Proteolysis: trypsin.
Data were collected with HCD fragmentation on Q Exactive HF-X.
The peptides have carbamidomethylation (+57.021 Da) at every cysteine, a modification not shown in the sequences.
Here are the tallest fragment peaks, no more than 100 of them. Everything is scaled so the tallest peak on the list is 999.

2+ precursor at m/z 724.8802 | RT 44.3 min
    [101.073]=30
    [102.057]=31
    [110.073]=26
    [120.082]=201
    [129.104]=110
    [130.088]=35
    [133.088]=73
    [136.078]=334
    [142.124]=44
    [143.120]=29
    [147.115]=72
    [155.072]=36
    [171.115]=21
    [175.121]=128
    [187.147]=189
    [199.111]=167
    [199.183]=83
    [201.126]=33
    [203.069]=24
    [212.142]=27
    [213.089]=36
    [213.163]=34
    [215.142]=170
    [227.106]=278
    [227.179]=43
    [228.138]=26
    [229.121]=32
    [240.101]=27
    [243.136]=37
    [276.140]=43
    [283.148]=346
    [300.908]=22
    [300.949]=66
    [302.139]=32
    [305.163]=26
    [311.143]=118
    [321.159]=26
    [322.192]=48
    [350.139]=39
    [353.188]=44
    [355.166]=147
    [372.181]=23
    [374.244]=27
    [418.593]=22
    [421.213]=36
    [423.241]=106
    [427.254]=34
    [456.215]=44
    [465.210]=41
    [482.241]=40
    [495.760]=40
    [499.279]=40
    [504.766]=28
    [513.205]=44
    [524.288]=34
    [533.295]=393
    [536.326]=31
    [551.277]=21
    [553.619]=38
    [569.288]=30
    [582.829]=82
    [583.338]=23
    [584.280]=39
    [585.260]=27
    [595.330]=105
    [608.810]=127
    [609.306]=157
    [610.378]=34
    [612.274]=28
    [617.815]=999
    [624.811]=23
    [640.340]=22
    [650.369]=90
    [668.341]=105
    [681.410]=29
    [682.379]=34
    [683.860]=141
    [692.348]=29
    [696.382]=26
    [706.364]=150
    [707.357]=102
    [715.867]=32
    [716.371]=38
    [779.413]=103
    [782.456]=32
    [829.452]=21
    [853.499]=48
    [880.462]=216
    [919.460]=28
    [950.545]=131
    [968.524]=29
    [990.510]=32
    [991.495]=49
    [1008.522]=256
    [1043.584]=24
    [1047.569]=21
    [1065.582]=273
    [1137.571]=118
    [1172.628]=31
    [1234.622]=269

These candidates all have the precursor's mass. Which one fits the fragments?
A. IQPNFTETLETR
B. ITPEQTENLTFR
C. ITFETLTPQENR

Best fit: B
Matching the b and y ions to the spectrum gives 2 for A, 14 for B and 5 for C.

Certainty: 0.99
Fragment matches: imm. Q at 101.073; imm. E at 102.057; imm. F at 120.082; int. TP-CO at 171.115; y1 at 175.121; a2 at 187.147; int. TP at 199.111; b2 at 215.142; int. PE at 227.106; int. NL at 228.138; y2-NH3 at 305.163; y2 at 322.192; int. PEQ at 355.166; y3 at 423.241; int. TPEQ at 456.215; y8-H2O^2+ at 495.760; y8^2+ at 504.766; y4 at 536.326; y9^2+ at 569.288; int. PEQTE at 585.260; y10-H2O^2+ at 608.810; y10-NH3^2+ at 609.306; y10^2+ at 617.815; y5 at 650.369; y11^2+ at 668.341; parent-NH3^2+ at 716.371; y6 at 779.413; y7 at 880.462; y8-H2O at 990.510; y8-NH3 at 991.495; y8 at 1008.522; y9 at 1137.571; y10 at 1234.622